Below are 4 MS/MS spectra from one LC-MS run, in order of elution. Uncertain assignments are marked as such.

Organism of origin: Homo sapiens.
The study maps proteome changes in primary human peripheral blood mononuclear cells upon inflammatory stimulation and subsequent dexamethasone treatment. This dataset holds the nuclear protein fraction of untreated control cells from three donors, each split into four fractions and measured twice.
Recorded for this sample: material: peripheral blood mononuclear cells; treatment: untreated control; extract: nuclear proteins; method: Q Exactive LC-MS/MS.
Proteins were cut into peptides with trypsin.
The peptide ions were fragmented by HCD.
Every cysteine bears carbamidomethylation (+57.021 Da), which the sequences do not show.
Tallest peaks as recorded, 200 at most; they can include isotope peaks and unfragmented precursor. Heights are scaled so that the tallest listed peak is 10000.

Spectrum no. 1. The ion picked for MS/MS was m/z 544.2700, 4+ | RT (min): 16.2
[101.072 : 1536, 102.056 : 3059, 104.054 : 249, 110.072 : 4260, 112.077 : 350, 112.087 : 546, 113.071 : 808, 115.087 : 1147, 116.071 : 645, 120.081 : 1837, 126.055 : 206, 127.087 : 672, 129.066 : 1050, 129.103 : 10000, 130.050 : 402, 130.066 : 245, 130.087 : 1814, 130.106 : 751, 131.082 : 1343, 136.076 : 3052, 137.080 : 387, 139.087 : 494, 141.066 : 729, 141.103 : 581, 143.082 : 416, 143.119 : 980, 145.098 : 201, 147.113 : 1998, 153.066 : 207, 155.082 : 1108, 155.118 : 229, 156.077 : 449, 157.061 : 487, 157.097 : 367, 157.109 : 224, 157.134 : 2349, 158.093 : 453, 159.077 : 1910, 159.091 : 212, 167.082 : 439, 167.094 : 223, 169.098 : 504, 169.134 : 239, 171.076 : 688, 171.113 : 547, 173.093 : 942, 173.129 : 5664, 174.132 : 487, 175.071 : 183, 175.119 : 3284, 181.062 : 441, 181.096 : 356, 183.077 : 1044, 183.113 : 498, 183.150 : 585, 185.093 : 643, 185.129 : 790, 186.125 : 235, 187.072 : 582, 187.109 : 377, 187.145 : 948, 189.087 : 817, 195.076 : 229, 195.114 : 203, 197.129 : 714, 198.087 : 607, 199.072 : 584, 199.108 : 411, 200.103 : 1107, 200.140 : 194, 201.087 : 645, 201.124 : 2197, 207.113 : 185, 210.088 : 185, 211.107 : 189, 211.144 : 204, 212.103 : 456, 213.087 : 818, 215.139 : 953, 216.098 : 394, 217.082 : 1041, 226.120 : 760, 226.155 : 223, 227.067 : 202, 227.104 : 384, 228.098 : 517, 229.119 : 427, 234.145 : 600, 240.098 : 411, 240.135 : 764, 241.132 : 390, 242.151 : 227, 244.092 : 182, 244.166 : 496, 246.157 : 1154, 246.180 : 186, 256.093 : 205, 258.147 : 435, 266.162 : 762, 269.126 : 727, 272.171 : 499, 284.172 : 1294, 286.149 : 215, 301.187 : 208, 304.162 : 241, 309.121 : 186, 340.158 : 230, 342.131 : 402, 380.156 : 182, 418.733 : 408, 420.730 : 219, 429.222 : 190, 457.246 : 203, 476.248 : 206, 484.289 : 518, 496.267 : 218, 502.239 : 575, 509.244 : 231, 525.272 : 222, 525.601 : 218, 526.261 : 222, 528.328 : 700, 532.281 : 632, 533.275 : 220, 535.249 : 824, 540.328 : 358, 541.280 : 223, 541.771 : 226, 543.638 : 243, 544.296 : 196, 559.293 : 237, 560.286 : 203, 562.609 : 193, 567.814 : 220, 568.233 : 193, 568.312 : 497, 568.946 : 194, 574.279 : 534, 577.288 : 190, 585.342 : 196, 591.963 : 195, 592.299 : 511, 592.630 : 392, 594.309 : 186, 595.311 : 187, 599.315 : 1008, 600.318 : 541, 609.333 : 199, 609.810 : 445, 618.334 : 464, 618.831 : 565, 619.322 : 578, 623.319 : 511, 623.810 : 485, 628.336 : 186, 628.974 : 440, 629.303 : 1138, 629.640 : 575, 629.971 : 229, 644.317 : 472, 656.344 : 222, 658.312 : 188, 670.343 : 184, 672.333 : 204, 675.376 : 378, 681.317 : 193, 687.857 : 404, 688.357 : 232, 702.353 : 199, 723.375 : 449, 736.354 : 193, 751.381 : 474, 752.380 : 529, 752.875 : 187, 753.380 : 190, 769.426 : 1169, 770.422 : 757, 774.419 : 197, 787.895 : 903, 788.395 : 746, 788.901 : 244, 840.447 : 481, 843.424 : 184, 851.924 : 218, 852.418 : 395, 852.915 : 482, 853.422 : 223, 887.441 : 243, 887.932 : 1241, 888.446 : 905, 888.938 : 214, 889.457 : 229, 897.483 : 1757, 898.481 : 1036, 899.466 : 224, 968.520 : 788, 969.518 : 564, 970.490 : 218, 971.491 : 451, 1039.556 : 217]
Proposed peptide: SLAQAEAEKQ(deam)KEEAEREAR (good, 90%)
PTMs: deamidation on Q10
Measured neutral mass: 2173.051 Da
Interpreted peaks: 173.129 [a2], 175.119 [y1], 102.056 [Imm-E], 201.124 [b2], 101.072 [Imm-Q], 887.932 [y15^2+], 246.157 [y2], 787.895 [y13^2+], 788.395 [y13^2+ isotope], 112.087 [Imm-R-NH3], 752.380 [y12^2+], 592.299 [y15^3+], 183.113 [b2-H2O], 244.166 [a3], 174.132 [a2 isotope], 623.810 [y10^2+], 852.915 [y14^2+ isotope], 158.093 [y1-NH3], 687.857 [y11^2+], 852.418 [y14^2+], 592.630 [y15^3+ isotope], 788.901 [y13^2+ 2nd isotope], 559.293 [y9^2+], 688.357 [y11^2+ isotope], 157.109 [y1-H2O], 853.422 [y14^2+ 2nd isotope], 753.380 [y12^2+ 2nd isotope], 752.875 [y12^2+ isotope], 843.424 [y14-H2O^2+]

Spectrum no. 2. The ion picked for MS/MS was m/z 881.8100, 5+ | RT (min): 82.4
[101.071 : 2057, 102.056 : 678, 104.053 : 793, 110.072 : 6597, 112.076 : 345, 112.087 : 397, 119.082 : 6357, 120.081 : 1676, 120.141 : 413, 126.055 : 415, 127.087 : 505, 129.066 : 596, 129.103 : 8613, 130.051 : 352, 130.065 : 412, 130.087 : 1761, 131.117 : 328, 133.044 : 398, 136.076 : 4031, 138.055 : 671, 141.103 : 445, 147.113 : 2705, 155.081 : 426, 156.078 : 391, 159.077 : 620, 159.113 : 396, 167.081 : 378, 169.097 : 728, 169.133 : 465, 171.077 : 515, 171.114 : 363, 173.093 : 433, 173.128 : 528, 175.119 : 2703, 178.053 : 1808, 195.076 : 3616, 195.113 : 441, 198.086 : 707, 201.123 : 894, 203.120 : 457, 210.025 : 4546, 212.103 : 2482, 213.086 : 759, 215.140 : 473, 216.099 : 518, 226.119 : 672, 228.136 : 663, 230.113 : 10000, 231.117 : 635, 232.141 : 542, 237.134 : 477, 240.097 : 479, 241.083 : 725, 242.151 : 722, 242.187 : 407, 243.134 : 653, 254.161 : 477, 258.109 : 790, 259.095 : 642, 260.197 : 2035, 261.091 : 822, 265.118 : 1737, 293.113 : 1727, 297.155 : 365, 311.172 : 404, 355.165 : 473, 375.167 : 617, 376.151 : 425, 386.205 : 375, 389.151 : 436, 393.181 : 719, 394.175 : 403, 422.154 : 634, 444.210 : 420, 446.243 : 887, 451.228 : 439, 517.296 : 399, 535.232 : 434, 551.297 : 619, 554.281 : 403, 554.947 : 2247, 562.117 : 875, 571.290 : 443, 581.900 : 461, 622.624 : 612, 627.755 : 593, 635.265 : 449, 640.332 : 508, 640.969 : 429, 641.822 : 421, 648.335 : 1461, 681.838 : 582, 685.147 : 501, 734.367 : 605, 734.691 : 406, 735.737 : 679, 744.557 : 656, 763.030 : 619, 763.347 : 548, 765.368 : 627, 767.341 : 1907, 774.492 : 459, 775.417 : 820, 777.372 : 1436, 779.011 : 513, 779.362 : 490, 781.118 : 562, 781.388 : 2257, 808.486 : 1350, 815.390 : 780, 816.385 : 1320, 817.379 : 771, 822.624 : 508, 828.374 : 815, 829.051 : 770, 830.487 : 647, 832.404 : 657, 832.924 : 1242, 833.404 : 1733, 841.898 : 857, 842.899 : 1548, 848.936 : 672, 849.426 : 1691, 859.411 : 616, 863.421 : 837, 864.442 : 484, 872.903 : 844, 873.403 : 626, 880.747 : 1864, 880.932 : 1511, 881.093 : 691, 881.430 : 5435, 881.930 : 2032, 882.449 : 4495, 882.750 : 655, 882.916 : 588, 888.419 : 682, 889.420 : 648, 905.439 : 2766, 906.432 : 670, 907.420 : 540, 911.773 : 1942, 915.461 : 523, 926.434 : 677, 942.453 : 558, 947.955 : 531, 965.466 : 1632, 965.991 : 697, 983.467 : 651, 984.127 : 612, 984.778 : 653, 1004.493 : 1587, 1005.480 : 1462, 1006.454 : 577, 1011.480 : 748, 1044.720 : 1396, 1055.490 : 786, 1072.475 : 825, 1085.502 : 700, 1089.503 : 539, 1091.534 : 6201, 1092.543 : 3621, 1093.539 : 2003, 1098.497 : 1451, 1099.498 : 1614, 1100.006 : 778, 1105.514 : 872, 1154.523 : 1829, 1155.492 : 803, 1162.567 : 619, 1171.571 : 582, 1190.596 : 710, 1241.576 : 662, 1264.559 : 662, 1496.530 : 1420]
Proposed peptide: TQYEELKAQQDKVMETSAQ(deam)SSGDHQEQHVSVQEMQELK (fair, 65%) / TQYEELKAQQDKVMETSAQSSGDHQEQHVSVQEMQELK as its M+1 isotope (speculative, 10%) / other (speculative, 25%)
Measured neutral mass: 4404.014 Da
Interpreted peaks (top candidate): 230.113 [b2], 129.103 [y1-H2O], 110.072 [Imm-H], 1091.534 [b9], 136.076 [Imm-Y], 1092.543 [b9 isotope], 905.439 [y7], 147.113 [y1], 212.103 [b2-H2O], 781.388 [b13^2+], 101.071 [Imm-Q], 260.197 [y2], 1093.539 [b9 2nd isotope], 1154.523 [y20-NH3^2+], 130.087 [y1-NH3], 1004.493 [y8], 1005.480 [b17^2+], 648.335 [y5], 1098.497 [y19^2+], 777.372 [y6], 1105.514 [b19^2+], 1072.475 [b28^3+], 828.374 [y22^3+], 104.053 [Imm-M], 213.086 [b2-NH3], 1011.480 [y17^2+], 393.181 [b3], 1190.596 [y10], 888.419 [y7-NH3], 102.056 [Imm-E], 889.420 [y7-NH3 isotope], 231.117 [b2 isotope], 422.154 [int YEE], 375.167 [b3-H2O], 1089.503 [y19-H2O^2+], 389.151 [int QEM], 376.151 [b3-NH3], 444.210 [y7-H2O^2+], 242.187 [y2-H2O], 517.296 [y4]

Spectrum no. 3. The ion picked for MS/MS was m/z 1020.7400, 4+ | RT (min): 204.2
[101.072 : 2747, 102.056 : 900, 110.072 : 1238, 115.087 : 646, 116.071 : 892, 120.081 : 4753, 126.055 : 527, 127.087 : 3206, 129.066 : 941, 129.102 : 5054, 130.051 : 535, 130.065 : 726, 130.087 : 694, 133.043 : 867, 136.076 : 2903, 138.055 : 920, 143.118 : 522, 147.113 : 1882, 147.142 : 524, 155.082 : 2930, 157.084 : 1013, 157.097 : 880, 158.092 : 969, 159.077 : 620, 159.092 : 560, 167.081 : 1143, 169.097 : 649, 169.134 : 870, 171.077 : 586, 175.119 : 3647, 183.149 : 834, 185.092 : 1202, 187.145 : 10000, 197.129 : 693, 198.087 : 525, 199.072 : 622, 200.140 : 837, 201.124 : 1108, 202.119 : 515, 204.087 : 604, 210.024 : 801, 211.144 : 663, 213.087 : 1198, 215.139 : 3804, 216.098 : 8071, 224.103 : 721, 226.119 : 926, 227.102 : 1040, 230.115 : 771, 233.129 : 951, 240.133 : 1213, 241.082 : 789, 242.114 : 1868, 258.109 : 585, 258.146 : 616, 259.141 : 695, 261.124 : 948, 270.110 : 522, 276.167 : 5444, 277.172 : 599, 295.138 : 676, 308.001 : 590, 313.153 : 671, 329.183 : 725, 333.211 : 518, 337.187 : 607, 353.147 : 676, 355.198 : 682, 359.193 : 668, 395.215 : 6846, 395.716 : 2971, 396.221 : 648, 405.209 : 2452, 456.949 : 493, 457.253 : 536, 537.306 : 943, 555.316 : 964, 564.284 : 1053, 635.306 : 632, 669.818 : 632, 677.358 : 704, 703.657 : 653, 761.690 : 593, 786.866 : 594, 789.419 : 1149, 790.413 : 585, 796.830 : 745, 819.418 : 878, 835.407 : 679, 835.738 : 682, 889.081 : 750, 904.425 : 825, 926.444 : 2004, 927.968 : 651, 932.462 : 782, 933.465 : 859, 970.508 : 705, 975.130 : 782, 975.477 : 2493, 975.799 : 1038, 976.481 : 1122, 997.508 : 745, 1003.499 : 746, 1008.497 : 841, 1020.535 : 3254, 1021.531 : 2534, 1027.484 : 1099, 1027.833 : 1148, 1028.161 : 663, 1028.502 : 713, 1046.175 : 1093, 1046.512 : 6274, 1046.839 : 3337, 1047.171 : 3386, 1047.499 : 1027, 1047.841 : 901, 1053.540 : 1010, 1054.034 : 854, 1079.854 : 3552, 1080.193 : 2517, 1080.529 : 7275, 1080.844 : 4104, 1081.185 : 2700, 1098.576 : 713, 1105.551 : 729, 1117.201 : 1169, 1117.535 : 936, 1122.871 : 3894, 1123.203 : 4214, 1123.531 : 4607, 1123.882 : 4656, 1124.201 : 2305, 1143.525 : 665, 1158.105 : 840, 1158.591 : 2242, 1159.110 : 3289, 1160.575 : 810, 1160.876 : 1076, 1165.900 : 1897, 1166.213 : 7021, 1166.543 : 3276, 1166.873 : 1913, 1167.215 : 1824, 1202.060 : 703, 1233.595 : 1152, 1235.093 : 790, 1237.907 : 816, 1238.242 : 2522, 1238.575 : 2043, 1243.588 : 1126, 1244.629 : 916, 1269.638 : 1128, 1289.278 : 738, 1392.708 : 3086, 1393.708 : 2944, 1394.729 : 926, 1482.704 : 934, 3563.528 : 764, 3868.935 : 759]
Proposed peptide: TLGPSQEETGGVFLCPWRAEGGQCPSLLFDLRDETR as its M+1 isotope (good, 85%) / other (speculative, 15%)
PTMs: only the fixed ones
Measured neutral mass: 4078.931 Da (M+1 peak)
Interpreted peaks: 187.145 [a2], 216.098 [int TGG], 1080.529 [y28^3+ 2nd isotope], 395.215 [y6^2+], 1046.512 [y27^3+ isotope], 276.167 [y2], 120.081 [Imm-F], 1123.531 [y29^3+ 2nd isotope], 1123.203 [y29^3+ isotope], 1122.871 [y29^3+], 215.139 [b2], 175.119 [y1], 1079.854 [y28^3+], 1047.171 [y27^3+ 3rd isotope], 1046.839 [y27^3+ 2nd isotope], 395.716 [y6^2+ isotope], 101.072 [Imm-Q], 1080.193 [y28^3+ isotope], 405.209 [y3], 1165.900 [y30^3+], 242.114 [int GPS], 789.419 [y6], 1243.588 [y21-NH3^2+], 1046.175 [y27^3+], 158.092 [y1-NH3], 226.119 [y5^3+], 102.056 [Imm-E], 133.043 [Imm-C(cam)], 1008.497 [b18^2+], 932.462 [y16^2+], 975.130 [y24^3+], 224.103 [int GPS-H2O], 259.141 [y2-NH3], 197.129 [b2-H2O], 355.198 [int LGPS], 295.138 [int PSQ-H2O], 313.153 [int PSQ], 396.221 [y6^2+ 2nd isotope], 277.172 [y2 isotope], 258.109 [int AEG], 159.092 [Imm-W], 198.087 [int TGG-H2O]

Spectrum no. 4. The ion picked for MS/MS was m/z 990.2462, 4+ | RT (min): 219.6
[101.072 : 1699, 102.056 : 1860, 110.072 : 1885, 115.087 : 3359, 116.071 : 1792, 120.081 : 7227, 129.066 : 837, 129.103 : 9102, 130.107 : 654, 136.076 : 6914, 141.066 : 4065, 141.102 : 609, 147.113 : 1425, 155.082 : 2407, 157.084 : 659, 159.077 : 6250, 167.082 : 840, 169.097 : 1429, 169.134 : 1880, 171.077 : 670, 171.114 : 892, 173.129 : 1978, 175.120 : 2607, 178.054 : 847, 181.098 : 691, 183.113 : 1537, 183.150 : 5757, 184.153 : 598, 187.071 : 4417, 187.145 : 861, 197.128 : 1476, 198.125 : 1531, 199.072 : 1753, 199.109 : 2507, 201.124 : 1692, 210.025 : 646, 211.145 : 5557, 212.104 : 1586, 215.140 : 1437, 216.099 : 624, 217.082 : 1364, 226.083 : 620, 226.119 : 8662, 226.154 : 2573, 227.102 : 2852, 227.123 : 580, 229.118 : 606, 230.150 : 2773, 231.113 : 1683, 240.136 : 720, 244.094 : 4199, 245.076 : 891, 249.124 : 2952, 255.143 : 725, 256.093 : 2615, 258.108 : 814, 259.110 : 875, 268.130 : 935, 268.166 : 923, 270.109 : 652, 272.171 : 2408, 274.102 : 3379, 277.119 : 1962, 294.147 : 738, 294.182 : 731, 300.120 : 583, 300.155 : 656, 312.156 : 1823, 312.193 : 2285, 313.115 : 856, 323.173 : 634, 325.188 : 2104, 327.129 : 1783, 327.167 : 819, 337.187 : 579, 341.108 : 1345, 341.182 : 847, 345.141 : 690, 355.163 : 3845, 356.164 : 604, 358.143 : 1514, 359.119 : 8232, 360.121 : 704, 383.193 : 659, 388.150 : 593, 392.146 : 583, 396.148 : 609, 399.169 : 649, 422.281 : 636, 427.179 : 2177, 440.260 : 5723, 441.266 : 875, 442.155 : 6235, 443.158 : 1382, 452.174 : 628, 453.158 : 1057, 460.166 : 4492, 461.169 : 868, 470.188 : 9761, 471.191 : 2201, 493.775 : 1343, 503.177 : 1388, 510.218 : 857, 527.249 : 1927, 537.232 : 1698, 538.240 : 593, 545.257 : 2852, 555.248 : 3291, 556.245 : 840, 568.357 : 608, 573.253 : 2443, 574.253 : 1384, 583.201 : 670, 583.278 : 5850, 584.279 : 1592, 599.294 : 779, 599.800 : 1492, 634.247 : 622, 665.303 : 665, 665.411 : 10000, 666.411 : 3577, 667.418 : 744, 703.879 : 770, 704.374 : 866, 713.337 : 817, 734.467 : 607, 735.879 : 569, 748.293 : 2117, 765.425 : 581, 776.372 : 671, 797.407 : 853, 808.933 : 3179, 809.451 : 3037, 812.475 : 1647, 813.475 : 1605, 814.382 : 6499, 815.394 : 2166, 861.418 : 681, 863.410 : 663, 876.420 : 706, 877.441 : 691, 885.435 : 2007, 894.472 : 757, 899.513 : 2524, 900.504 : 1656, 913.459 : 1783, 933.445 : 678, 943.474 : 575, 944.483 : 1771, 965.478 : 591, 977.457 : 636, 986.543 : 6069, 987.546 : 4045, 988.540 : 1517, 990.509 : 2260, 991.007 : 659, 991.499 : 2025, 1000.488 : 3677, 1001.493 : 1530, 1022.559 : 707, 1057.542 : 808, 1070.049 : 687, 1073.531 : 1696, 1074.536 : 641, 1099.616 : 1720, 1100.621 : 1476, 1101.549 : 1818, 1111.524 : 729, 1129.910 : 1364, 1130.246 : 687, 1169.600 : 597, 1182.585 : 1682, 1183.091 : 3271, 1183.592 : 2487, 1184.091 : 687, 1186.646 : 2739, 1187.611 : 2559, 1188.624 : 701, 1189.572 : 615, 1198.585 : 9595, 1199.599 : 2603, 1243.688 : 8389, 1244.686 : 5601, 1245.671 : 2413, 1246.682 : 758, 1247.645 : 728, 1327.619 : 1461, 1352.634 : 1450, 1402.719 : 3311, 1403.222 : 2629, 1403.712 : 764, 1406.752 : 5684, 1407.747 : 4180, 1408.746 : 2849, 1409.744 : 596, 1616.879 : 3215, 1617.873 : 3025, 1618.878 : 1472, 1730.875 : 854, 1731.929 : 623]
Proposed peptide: N(deam)AGDTLPQEDLPLTKPEMFENPLYGSLSSFPKPAPR (firm, 99%)
PTMs: deamidation on N1
Measured neutral mass: 3956.956 Da
Interpreted peaks: 665.411 [y6], 470.188 [int PQED], 1243.688 [y12], 359.119 [b4], 120.081 [Imm-F], 136.076 [Imm-Y], 159.077 [a2], 442.155 [b5-H2O], 986.543 [y9], 440.260 [y4], 1406.752 [y13], 1244.686 [y12 isotope], 460.166 [b5], 187.071 [b2], 244.094 [b3], 1407.747 [y13 isotope], 987.546 [y9 isotope], 355.163 [int PQE], 666.411 [y6 isotope], 274.102 [int GDT], 555.248 [b6-H2O], 1183.091 [y21^2+ isotope], 1616.879 [y15], 808.933 [y15^2+], 1617.873 [y15 isotope], 545.257 [a6], 1408.746 [y13 2nd isotope], 1186.646 [y11], 256.093 [int GDT-H2O], 175.120 [y1], 899.513 [y8], 1183.592 [y21^2+ 2nd isotope], 573.253 [b6], 272.171 [y2], 312.193 [int TLP], 471.191 [int PQED isotope], 748.293 [int PEMFEN], 325.188 [int NPL], 102.056 [Imm-E], 1099.616 [y10], 101.072 [Imm-Q], 1182.585 [y21^2+], 812.475 [y7], 813.475 [y7 isotope], 988.540 [y9 2nd isotope], 358.143 [int PEM], 1100.621 [y10 isotope], 1618.878 [y15 2nd isotope], 574.253 [b6 isotope], 443.158 [b5-H2O isotope], 341.108 [b4-H2O], 493.775 [y9^2+], 441.266 [y4 isotope], 461.169 [b5 isotope], 704.374 [y13^2+ isotope], 703.879 [y13^2+], 667.418 [y6 2nd isotope], 294.182 [int TLP-H2O], 255.143 [y2-NH3], 360.121 [b4 isotope], 345.141 [int AGDT], 1184.091 [y21^2+ 3rd isotope], 216.099 [a3], 226.083 [b3-H2O], 568.357 [y5], 356.164 [int PQE isotope], 1409.744 [y13 3rd isotope]